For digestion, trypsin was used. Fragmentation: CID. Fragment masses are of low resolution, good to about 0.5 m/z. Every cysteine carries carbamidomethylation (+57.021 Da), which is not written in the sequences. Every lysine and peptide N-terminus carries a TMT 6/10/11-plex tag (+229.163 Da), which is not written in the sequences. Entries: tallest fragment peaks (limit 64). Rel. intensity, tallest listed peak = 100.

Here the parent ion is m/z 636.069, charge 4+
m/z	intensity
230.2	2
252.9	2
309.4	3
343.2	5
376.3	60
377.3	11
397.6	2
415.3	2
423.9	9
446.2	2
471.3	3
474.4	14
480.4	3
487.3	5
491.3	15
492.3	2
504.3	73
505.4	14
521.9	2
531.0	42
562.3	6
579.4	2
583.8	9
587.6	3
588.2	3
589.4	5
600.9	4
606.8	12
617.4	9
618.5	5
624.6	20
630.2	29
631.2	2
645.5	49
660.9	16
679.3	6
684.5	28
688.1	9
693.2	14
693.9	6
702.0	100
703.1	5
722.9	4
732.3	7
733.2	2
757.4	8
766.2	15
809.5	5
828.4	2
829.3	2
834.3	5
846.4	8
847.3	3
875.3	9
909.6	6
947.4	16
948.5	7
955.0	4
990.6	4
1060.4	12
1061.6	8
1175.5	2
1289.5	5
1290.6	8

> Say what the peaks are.
376.3 -> y1 +K | 491.3 -> y2 +D | 562.3 -> y3 +A | 1175.5 -> y8 | 1290.6 -> y9 +D | 645.5 -> y9^2+ | 702.0 -> y10^2+ +I | 947.4 -> y14^2+ | 809.5 -> b12^2+ | 875.3 -> b13^2+ +M | 955.0 -> b14^2+ +C | 990.6 -> b15^2+ +A | 474.4 -> y2-NH3 | 630.2 -> b4-H2O | 617.4 -> b9-H2O^2+ | 377.3 -> y1 iso1 | 492.3 -> y2 iso1 | 631.2 -> b4-H2O iso1

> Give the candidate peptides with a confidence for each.
SFALLFDDIDHNMCAADK (99%)

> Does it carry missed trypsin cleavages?
No missed cleavages.

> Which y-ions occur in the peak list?
y1, y2, y3, y8, y9, y10 and y14.

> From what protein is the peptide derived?
Protein O-GlcNAcase (Oga, Q9EQQ9), residues 168 to 185.

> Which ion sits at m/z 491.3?
For m/z 491.3, the assignment is y2: the last 2 residues (DK), charge 1+.